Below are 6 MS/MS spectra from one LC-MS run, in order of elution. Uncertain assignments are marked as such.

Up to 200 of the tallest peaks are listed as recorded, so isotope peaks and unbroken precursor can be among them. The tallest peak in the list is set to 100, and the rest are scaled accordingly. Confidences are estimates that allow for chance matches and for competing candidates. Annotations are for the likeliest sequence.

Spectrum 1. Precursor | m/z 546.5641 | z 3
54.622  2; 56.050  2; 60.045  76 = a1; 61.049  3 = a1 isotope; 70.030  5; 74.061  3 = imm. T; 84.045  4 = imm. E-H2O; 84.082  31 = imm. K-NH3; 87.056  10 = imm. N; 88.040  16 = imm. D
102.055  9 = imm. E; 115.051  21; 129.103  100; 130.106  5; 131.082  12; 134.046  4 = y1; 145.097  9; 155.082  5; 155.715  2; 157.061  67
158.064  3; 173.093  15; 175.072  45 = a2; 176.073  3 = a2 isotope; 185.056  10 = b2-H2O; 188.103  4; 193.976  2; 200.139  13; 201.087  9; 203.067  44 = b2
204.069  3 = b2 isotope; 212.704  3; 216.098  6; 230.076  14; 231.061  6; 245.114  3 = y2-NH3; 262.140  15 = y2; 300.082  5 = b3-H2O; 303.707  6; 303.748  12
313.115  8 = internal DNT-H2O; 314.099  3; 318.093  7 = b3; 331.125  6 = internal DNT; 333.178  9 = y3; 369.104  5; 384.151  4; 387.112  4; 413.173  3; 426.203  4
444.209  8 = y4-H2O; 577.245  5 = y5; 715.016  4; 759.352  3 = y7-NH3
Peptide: SDDNTAEEAKDEAKD
P(correct): 0.90
Protein's organism: Fructobacillus tropaeoli

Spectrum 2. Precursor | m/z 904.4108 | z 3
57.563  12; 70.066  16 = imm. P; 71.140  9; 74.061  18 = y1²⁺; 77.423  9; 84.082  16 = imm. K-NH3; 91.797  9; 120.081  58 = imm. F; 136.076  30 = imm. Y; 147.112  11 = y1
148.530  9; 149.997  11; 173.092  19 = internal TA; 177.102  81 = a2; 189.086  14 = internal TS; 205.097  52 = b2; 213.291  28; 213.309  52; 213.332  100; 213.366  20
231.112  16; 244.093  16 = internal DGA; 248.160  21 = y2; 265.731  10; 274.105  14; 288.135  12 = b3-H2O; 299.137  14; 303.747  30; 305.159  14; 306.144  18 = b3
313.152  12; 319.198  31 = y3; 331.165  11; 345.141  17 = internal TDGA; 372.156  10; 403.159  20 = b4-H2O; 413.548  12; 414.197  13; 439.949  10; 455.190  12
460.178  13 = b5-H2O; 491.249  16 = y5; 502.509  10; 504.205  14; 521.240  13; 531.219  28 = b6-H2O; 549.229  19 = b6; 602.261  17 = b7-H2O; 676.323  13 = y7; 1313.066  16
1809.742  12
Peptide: GFTDGAAGTTATSSDPAYVAGHNAGDATK
P(correct): 0.90
Protein's organism: Fructobacillus tropaeoli

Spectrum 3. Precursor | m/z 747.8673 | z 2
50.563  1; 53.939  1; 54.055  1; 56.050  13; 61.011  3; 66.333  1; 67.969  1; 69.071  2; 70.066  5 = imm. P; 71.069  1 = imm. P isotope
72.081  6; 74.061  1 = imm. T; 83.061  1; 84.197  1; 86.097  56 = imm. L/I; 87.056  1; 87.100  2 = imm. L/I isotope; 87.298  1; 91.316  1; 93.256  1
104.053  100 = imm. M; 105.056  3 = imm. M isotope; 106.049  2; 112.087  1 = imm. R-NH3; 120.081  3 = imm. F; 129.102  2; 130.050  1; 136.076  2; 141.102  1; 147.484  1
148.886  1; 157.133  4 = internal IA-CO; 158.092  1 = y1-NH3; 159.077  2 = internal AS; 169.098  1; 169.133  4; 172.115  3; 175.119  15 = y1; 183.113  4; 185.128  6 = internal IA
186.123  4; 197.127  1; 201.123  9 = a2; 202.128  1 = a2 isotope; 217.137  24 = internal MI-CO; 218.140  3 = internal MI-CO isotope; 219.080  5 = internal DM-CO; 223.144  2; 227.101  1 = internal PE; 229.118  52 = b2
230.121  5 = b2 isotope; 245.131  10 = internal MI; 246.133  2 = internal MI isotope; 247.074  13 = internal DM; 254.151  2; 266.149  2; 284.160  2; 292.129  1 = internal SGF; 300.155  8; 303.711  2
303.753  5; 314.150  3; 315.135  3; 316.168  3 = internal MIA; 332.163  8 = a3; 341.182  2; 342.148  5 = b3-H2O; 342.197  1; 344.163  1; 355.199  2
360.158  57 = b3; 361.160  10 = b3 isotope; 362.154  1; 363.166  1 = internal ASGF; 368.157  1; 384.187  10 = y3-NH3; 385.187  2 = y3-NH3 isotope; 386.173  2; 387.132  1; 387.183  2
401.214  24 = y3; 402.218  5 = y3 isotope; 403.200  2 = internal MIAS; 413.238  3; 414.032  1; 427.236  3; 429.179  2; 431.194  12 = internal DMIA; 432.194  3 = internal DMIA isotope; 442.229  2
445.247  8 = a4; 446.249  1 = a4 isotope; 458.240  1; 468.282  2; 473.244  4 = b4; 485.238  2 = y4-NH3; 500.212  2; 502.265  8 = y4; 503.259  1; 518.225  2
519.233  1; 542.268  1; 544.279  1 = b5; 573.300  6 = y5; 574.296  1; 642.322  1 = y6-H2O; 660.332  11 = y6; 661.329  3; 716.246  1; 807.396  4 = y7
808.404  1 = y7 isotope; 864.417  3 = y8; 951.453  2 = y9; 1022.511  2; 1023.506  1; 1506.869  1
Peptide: IDMIASGFSATPER
P(correct): 0.99

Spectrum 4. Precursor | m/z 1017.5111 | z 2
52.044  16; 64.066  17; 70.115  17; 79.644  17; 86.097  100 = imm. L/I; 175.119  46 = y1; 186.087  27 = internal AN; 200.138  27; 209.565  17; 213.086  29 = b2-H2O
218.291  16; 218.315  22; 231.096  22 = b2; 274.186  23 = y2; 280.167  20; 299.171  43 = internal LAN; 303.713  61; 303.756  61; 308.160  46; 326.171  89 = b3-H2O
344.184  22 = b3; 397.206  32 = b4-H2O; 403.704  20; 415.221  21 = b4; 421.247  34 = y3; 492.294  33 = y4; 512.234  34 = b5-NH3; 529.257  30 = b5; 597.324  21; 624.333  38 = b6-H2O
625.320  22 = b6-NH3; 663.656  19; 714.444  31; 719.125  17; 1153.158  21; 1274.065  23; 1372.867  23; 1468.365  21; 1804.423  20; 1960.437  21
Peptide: ETLANIQATDEDLQAFVR
P(correct): 0.90
Protein's organism: Fructobacillus tropaeoli

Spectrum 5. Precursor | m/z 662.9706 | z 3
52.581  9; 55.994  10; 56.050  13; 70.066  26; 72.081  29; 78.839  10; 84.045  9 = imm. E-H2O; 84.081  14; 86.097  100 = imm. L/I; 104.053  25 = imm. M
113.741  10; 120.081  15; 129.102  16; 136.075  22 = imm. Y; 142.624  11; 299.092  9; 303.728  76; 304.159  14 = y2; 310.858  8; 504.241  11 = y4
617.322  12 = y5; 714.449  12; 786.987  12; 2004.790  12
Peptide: YDLMAMDTLMNALAEER
P(correct): 0.60
Other contenders: other, 0.40

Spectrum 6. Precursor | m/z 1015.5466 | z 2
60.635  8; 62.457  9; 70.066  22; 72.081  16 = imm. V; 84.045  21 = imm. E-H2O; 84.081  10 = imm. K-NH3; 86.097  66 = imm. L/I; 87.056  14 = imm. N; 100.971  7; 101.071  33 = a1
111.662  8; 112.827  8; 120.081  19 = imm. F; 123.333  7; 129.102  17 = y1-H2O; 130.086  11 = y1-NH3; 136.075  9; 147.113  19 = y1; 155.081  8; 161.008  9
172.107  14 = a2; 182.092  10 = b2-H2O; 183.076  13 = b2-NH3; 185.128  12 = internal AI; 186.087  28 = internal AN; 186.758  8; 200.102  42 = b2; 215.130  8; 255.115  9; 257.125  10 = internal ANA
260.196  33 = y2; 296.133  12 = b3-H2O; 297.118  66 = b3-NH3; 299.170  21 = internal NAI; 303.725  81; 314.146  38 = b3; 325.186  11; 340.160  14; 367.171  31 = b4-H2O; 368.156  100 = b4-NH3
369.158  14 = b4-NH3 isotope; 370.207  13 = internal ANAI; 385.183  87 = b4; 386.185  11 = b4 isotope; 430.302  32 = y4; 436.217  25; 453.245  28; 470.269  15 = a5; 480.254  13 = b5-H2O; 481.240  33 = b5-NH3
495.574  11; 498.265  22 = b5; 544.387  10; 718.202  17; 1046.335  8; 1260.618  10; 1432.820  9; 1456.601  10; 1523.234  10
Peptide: QANAILEEDLENFIAVLK
P(correct): 0.90

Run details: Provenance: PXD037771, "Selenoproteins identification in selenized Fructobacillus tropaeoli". organism=Fructobacillus tropaeoli. For digestion, trypsin was used. For these measurements the instrument was Q Exactive HF and fragmentation was done by HCD.